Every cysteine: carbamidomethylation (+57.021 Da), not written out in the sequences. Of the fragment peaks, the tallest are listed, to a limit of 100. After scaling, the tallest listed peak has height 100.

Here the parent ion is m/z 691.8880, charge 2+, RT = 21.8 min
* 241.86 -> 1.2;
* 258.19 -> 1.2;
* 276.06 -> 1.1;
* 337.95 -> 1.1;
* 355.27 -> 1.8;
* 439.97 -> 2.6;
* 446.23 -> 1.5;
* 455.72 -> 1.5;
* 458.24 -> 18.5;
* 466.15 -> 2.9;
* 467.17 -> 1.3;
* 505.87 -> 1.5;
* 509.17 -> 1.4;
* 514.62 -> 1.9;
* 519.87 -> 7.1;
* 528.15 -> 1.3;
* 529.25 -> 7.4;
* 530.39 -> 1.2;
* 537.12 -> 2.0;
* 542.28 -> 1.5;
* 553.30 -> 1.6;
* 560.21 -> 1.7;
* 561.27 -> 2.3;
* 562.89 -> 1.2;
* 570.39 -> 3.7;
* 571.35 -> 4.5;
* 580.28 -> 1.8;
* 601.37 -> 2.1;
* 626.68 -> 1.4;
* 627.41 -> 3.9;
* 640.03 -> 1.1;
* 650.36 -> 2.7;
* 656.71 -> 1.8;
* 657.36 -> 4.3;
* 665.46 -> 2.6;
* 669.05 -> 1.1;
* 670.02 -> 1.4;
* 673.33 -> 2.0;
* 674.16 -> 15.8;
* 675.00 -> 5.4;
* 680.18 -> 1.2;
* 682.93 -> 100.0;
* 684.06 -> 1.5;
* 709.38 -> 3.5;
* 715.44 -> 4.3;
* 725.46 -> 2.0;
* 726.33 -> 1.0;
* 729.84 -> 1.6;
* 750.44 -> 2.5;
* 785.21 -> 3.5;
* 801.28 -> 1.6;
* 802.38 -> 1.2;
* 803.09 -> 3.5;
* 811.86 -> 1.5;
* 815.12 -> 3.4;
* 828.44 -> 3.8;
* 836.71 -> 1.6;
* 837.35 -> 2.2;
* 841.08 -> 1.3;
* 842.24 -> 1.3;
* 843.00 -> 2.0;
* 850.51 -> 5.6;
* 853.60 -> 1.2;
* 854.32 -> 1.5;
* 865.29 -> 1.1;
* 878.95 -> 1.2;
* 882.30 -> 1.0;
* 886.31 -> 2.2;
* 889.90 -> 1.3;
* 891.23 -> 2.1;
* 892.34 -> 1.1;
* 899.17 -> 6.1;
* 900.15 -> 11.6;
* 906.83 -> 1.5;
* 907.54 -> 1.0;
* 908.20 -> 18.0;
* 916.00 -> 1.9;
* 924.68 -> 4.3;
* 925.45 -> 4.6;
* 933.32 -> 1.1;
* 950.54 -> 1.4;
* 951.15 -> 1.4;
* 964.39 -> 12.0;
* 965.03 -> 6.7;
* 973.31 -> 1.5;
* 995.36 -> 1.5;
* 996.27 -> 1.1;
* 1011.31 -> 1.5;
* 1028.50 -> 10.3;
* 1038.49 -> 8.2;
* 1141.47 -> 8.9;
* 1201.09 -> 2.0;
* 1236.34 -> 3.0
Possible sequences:
1. QLIENQQAPTLK [0.99]
PTMs: none
Theoretical neutral mass: 1381.7565 Da
Mass error: +3.6 ppm
Explained intensity: 44%
Bonds covered: 5 of 11
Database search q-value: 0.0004
Source protein: Purine catabolism regulator (C8U37_12126, A0A2T5ICQ9)
Organism: Trichococcus patagoniensis
Precursor neutral mass: 1381.761 Da
Ion assignments: 458.24 y4, 466.15 b4-H2O, 529.25 y5, 530.39 y5 13C, 570.39 a5, 571.35 y10++, 657.36 y6, 682.93 p-H2O++, 709.38 b6-NH3, 837.35 b7-NH3, 925.45 b8, 1028.50 y9, 1141.47 y10

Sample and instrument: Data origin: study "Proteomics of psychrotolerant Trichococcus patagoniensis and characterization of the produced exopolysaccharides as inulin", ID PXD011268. The material is from Trichococcus patagoniensis. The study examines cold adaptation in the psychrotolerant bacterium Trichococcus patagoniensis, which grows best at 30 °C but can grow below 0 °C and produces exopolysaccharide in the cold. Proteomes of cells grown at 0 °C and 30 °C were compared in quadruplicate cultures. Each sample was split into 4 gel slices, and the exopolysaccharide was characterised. Sample details: strain: DSM 18806T; material: cells; treatment: growth at 30 °C; extract: French press lysate, in-gel tryptic digest; fraction: gel slice b. Digestion of the proteins employed trypsin. Precursors were fragmented using CID; instrument: LTQ Orbitrap. Fragments were measured at unit resolution, so match them within 0.5 m/z.